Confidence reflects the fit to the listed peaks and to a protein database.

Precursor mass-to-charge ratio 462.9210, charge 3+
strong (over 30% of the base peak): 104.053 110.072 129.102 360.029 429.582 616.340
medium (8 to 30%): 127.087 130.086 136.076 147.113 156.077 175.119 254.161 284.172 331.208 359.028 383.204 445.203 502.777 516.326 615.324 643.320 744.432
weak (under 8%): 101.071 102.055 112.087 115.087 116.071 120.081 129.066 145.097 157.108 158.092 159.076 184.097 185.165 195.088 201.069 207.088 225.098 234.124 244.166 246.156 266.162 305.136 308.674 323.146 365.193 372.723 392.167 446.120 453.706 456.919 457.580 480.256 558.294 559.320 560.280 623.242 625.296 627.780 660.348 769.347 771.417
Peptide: RPEPYKGK[Succinyl]GVR (90%)
Elemental formula: C61H99N19O18 | Calculated monoisotopic mass: 1385.7415 Da | Mass error: -0.3 ppm | Share of listed intensity explained: 36% | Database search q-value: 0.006 | Stretches of unproven order: R1-P2, G9-V10
Ions assigned: 102.06 is immonium E, 112.09 is immonium R-NH3, 136.08 is immonium Y, 157.11 is y1-H2O, 158.09 is y1-NH3, 175.12 is y1, 254.16 is b2, 308.67 is y5 2+, 331.21 is y3, 365.19 is b3-H2O, 372.72 is y6 2+, 383.20 is b3, 456.92 is parent-H2O 3+, 480.26 is b4, 502.78 is y8 2+, 558.29 is y9-H2O 2+, 559.32 is y4, 615.32 is a5, 616.34 is y5, 643.32 is b5, 744.43 is y6, 771.42 is b6

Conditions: The enzyme used for digestion was trypsin. Instrument and fragmentation method: Q Exactive HF, HCD.